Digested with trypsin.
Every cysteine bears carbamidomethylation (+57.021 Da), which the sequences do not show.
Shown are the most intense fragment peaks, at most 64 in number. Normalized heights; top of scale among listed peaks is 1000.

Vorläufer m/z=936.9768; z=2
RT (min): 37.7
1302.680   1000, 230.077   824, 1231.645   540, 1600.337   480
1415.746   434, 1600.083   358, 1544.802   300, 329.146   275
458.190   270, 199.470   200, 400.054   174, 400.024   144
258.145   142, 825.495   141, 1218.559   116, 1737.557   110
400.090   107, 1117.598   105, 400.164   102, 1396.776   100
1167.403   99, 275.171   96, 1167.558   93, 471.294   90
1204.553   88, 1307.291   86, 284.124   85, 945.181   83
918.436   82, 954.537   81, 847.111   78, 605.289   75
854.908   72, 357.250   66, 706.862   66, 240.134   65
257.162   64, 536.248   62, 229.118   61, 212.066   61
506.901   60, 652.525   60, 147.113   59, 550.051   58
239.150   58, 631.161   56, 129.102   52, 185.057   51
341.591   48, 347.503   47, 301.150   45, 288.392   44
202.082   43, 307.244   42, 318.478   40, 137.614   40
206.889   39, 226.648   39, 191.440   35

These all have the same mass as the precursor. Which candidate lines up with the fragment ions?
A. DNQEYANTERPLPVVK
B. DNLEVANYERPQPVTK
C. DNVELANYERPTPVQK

Option C: DNVELANYERPTPVQK. Matched b and y fragment ions: 2 for A, 8 for B and 13 for C.

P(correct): 0.99
Fragment annotation: y1-H2O (129.102), y1 (147.113), a2 (202.082), b2-H2O (212.066), VE internal (229.118), b2 (230.077), y2-H2O (257.162), y2-NH3 (258.145), y2 (275.171), a3 (301.150), b3 (329.146), b4 (458.190), y4 (471.294), y7 (825.495), y8 (954.537), y9 (1117.598), b10 (1204.553), y10 (1231.645), y11 (1302.680), y13 (1544.802)